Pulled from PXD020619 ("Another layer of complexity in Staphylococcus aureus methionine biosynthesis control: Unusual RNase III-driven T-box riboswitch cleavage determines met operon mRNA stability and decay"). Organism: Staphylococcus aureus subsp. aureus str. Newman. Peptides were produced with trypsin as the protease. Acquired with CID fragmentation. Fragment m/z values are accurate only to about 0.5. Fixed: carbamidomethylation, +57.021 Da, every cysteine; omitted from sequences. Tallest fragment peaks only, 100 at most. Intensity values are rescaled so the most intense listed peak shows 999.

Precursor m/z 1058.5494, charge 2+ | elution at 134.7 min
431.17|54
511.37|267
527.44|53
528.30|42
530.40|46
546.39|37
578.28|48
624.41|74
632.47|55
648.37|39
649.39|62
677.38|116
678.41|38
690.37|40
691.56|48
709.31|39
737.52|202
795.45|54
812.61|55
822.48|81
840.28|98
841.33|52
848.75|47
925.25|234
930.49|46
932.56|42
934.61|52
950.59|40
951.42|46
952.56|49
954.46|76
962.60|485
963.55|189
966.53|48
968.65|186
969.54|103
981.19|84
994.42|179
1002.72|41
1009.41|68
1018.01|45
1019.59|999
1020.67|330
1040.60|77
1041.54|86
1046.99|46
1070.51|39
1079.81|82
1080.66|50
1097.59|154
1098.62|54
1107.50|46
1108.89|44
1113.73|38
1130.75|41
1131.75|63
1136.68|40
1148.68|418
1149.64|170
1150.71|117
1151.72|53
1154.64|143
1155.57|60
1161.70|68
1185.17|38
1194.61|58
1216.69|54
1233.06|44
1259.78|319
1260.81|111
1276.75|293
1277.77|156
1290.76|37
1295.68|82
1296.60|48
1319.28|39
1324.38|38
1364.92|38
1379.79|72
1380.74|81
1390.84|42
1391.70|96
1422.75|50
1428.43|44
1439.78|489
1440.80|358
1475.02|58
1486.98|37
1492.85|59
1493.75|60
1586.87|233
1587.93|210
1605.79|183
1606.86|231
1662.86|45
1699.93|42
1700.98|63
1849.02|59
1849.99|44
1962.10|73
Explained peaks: 511.37 = y(4) | 530.40 = b(5) | 624.41 = y(5) | 649.39 = a(6) | 677.38 = b(6) | 678.41 = b(6) iso1 | 737.52 = y(6) | 822.48 = b(7)-H2O | 840.28 = b(7) | 841.33 = b(7) iso1 | 950.59 = b(8)-H2O | 951.42 = b(8)-NH3 | 962.60 = y(8) | 963.55 = y(8) iso1 | 968.65 = b(8) | 969.54 = b(8) iso1 | 1002.72 = y(9)-NH3 | 1019.59 = y(9) | 1020.67 = y(9) iso1 | 1097.59 = b(9) | 1098.62 = b(9) iso1 | 1130.75 = y(10)-H2O | 1131.75 = y(10)-NH3 | 1136.68 = b(10)-H2O | 1148.68 = y(10) | 1149.64 = y(10) iso1 | 1154.64 = b(10) | 1155.57 = b(10) iso1 | 1259.78 = y(11)-NH3 | 1260.81 = y(11)-NH3 iso1 | 1276.75 = y(11) | 1277.77 = y(11) iso1 | 1379.79 = b(12) | 1422.75 = y(12)-NH3 | 1439.78 = y(12) | 1440.80 = y(12) iso1 | 1492.85 = b(13) | 1493.75 = b(13) iso1 | 1586.87 = y(13) | 1587.93 = y(13) iso1 | 1605.79 = b(14) | 1699.93 = y(14) | 1849.02 = b(16) | 1849.99 = b(16) iso1 | 1962.10 = b(17)
Candidate sequences: {"VGMELFYQEGPQLINEIK[+8.0142]": "99%"}
Precursor mass error: +1.9 ppm
Share of listed intensity explained: 68%
Bond coverage: 12 of 17
Protein match: Orotidine 5'-phosphate decarboxylase (pyrF, A6QGA5)
Residues: 32-49
Species: Staphylococcus aureus
Precursor neutral mass: 2115.084 Da
Residues whose order the peaks leave open: V1-E4, P11-Q12, N15-E16